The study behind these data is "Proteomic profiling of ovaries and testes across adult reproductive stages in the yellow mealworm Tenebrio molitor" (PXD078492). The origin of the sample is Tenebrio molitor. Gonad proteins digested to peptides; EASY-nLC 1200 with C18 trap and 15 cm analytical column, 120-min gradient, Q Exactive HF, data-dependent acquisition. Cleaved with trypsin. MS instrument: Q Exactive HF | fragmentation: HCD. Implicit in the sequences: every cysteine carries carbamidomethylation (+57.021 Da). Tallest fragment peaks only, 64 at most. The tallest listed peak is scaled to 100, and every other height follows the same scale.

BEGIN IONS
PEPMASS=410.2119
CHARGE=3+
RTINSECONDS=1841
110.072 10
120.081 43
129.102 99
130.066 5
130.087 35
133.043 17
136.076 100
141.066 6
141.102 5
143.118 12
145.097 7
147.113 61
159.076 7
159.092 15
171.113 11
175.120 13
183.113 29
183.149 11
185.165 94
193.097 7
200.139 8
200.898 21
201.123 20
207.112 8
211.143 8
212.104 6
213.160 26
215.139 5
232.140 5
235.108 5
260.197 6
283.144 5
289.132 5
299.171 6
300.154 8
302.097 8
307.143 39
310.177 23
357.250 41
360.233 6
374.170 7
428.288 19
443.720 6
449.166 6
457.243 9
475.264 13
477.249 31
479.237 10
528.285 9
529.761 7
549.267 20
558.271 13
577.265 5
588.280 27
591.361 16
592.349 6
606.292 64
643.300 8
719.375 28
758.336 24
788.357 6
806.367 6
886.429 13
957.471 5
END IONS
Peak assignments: y1 = 147.113, y2 = 310.177, y3 = 457.243, y4 = 528.285, y6 = 758.336, y7 = 886.429, y7 2+ = 443.720, y8 = 957.471, y8 2+ = 479.237, y9 2+ = 529.761, y10 2+ = 558.271, b2 = 171.113, y1-H2O = 129.102, y1-NH3 = 130.087, y10-H2O 2+ = 549.267, a2 = 143.118, internal DDA = 302.097, internal DDAF = 449.166, Imm-F = 120.081, Imm-Y = 136.076
Likeliest peptide: LGTAKDDAFYK, probability 0.99
Modified residues: none
Theoretical neutral mass: 1227.6136 Da
Precursor error: +0.3 ppm
Backbone bonds with an ion: 9 of 10
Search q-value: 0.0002
Species: Tenebrio molitor